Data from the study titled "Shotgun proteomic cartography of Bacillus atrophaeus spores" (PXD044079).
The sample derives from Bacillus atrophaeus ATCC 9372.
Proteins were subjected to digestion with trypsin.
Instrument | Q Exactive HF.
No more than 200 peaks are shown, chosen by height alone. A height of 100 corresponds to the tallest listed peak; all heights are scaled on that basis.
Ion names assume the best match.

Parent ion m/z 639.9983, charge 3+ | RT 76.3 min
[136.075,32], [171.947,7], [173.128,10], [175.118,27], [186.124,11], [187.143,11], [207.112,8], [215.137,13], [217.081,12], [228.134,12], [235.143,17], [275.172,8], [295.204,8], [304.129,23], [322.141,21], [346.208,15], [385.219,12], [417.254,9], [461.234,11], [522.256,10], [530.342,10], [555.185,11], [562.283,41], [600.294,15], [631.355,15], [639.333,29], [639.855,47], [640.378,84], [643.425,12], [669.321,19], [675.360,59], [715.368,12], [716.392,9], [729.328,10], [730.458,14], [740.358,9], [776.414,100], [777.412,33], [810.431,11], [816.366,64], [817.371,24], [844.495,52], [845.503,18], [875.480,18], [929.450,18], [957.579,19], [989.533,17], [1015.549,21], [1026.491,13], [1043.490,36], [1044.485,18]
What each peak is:
m/z 275.172: y(2)
m/z 346.208: y(3)
m/z 461.234: y(4)
m/z 562.283: y(5)
m/z 675.360: y(6)
m/z 776.414: y(7)
m/z 875.480: y(8)
m/z 989.533: y(9)
m/z 600.294: b(6)
m/z 816.366: b(8)
m/z 929.450: b(9)
m/z 1043.490: b(10)
m/z 522.256: b(10)^2
m/z 669.321: b(7)-H2O
m/z 1026.491: b(10)-NH3
m/z 187.143: int. TL-CO
m/z 215.137: int. TL
m/z 217.081: int. SE
m/z 228.134: int. LN
m/z 777.412: y(7) 13C
m/z 817.371: b(8) 13C
m/z 1044.485: b(10) 13C
Best match: KVDDAASELNVTLTDAQK (99%)
Calculated mass: 1916.9691 Da; Precursor mass error: +2.1 ppm; Bonds covered: 10 of 17; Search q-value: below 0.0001; Protein: DUF1002 domain-containing protein (BATR1942_09960, A0ABN3ZA12); Residues: 210-227; Observed mass: 1916.973 Da; Order not shown by the fragments: K1-A6, S7-E8, Q17-K18